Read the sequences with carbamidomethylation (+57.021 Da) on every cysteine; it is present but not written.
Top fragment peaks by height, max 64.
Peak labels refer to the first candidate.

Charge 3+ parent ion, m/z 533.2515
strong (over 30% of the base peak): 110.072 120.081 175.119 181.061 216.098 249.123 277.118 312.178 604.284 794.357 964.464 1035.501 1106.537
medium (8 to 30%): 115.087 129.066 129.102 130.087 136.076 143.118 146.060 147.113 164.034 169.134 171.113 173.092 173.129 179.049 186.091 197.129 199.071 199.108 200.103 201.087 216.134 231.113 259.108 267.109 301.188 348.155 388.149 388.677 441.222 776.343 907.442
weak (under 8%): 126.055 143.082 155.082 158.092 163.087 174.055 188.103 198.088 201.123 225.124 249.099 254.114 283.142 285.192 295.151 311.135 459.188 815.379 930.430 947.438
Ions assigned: y1 +R (175.119), y2 +H (312.178), y3 +E (441.222), y4 +Y (604.284), y5 +W(kyn) (794.357), y6 +I (907.442), y7 +G (964.464), y8 +A (1035.501), y9 +A (1106.537), b2 +SQ (216.098), y1-17 (158.092), y2-17 (295.151), y5-18 (776.343), y5-18^2 (388.677), y7-17 (947.438), b2-18 (198.088), b2-17 (199.071), a2 (188.103), AA-28 internal (115.087), AG internal (129.066), AA internal (143.082), GI-28 internal (143.118), GI internal (171.113), EA-28 internal (173.092), AAG internal (200.103), EA internal (201.087), EH-18 internal (249.099), FE-28 internal (249.123), FE-18 internal (259.108), EH internal (267.109), FE internal (277.118), FEA internal (348.155), immonium H (110.072), immonium F (120.081), immonium Y (136.076)
Best match: SQFEAAGIW(kyn)YEHR (confidence 0.90)
Chemical formula: C72H100N20O22 | Precursor mass error: +0.4 ppm | Share of listed intensity explained: 77% | Bonds covered: 10 of 12 | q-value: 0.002 | Residues whose order the peaks leave open: S1-Q2, F3-E4

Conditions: The study's record names Spodoptera frugiperda and Trichoplusia ni. Experimental condition: strain: Sf21; material: cells; extract: tryptic peptides, high pH reversed-phase prefractionated; method: MaxQuant Andromeda peak list, HCD FTMS. Proteins were proteolysed with trypsin. The software merged each recognised isotope cluster into one peak at charge 1.